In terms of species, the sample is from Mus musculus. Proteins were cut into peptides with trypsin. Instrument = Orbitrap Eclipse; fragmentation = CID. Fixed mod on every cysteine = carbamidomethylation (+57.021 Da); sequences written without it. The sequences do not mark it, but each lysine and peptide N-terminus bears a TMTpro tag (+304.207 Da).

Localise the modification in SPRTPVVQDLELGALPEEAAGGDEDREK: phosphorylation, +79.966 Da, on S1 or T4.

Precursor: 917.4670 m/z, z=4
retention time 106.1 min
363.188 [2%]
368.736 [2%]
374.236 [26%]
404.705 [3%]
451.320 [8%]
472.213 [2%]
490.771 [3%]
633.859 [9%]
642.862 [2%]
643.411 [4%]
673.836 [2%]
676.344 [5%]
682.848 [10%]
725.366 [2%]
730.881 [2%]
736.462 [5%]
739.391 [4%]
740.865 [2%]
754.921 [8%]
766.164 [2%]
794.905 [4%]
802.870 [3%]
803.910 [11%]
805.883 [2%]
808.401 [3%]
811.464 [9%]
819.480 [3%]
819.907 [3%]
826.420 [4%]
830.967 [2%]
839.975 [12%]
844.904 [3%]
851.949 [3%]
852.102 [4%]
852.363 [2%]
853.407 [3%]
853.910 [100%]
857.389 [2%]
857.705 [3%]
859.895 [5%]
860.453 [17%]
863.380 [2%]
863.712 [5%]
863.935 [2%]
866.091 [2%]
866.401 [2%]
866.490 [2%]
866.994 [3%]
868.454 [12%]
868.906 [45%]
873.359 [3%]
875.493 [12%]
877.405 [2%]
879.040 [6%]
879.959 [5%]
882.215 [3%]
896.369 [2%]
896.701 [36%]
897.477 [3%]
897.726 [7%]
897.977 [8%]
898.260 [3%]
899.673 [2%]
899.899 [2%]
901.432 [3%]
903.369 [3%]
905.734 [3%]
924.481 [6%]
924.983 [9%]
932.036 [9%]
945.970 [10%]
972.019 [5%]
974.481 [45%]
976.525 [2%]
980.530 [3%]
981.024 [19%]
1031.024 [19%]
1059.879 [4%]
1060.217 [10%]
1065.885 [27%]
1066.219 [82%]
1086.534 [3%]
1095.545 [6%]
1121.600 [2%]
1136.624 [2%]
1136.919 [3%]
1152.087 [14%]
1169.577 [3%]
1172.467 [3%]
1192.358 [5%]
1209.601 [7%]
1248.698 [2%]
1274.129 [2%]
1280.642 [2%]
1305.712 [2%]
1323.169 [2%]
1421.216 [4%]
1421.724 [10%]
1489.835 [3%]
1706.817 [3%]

The site turns out to be S1: S(ph)PRTPVVQDLELGALPEEAAGGDEDREK. S1 accounts for b1 at 472.213, b3 at 725.366 and y27+++ at 1065.885, which T4 cannot do.

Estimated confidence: 0.99
Fragment matches:
  451.320 y1
  736.462 y3
  368.736 y3++
  980.530 y5
  490.771 y5++
  1209.601 y8
  1280.642 y9
  676.344 y10++
  740.865 y11++
  1706.817 y13
  853.910 y13++
  945.970 y15++
  974.481 y16++
  1031.024 y17++
  1152.087 y19++
  1323.169 y22++
  1421.216 y24++
  1065.885 y27+++
  472.213 b1
  725.366 b3
  363.188 b3++
  826.420 b4
  1121.600 b7
  682.848 b9++
  739.391 b10++
  803.910 b11++
  860.453 b12++
  924.481 b14++
  981.024 b15++
  844.904 y13-H2O++
  1086.534 y18-H2O++
  808.401 b4-H2O
  404.705 b4-H2O++
  633.859 b9-H3PO4++
  673.836 b9-H2O++
  730.881 b10-NH3++
  754.921 b11-H3PO4++
  794.905 b11-H2O++
  811.464 b12-H3PO4++
  851.949 b12-NH3++
  839.975 b13-H3PO4++
  879.959 b13-H2O++
  875.493 b14-H3PO4++
  932.036 b15-H3PO4++
  972.019 b15-H2O++
  924.983 b14++ isotope
  1066.219 y27+++ isotope
  1421.724 y24++ isotope